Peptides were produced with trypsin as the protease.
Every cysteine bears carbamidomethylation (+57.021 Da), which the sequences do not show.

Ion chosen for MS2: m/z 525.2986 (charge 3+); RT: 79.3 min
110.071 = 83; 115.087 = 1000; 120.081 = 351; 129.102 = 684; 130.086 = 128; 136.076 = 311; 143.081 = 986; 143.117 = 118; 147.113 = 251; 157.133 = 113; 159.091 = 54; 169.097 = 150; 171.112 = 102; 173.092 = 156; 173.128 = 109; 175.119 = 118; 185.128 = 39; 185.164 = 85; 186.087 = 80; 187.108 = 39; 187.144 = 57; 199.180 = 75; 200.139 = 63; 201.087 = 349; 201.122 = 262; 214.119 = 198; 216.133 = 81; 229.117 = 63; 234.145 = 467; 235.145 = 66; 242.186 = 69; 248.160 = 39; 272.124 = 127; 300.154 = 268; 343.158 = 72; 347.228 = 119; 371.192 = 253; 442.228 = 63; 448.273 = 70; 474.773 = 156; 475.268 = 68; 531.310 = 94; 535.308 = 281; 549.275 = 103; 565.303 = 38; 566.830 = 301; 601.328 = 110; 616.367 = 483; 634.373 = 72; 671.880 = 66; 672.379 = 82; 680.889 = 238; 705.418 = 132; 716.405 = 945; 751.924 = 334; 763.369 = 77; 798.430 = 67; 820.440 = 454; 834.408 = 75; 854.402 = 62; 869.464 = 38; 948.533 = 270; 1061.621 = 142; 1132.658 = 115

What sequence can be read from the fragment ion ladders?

The 3+ precursor ion, m/z 525.2986, has neutral mass 1572.874 Da.

Here is the y series, read from the C-terminus and starting from water plus a proton (19.018):
y1 147.113: +128.095 = K
y2 234.145: +87.032 = S
y3 347.228: +113.083 = L/I
y4 448.273: +101.045 = T
y5 535.308: +87.035 = S
y6 634.373: +99.065 = V
y7 705.418: +71.045 = A
y8 820.440: +115.022 = D
y9 948.533: +128.093 = K
y10 1061.621: +113.088 = L/I
y11 1132.658: +71.037 = A
Taking the last y ion from MH+ leaves 441.22 = an unread stretch

b fragments, read from the N-terminus, starting with one proton (1.007):
b2 143.081: +142.074 = perhaps A + A
b3 214.119: +71.038 = A
b4 343.158: +129.039 = E
b5 442.228: +99.070 = V
b 869.464: +427.236 = an unread stretch

These singly charged ions give only part of the sequence: (142.074 Da)AEVALKDAVSTLSK. L is written for L/I.

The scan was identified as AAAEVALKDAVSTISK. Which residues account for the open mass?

AA weighs 142.074, for the gap of 142.074.
Its calculated mass is 1572.872 Da, and the precursor gives 1572.874.

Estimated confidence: 99%
Fragment matches:
y1+ 147.11
y2+ 234.15
y3+ 347.23
y4+ 448.27
y5+ 535.31
y6+ 634.37
y7+ 705.42
y8+ 820.44
y9+ 948.53
y9++ 474.77
y10+ 1061.62
y10++ 531.31
y11+ 1132.66
y11++ 566.83
y12++ 616.37
y13++ 680.89
y14++ 716.41
y15++ 751.92
b2+ 143.08
b3+ 214.12
b4+ 343.16
b5+ 442.23
b9+ 869.46
y1-H2O+ 129.10
y1-NH3+ 130.09
y2-H2O+ 216.13
y13-H2O++ 671.88
y13-NH3++ 672.38
a2+ 115.09
internal VA-CO 143.12
internal AL-CO 157.13
internal VS-H2O 169.10
internal VA 171.11
internal AE-CO 173.09
internal IS-CO 173.13
internal AL 185.13
internal VS 187.11
internal AE 201.09
internal IS 201.12
internal EV 229.12
internal LK 242.19
internal AAE 272.12
internal AEV 300.15
internal AAEV 371.19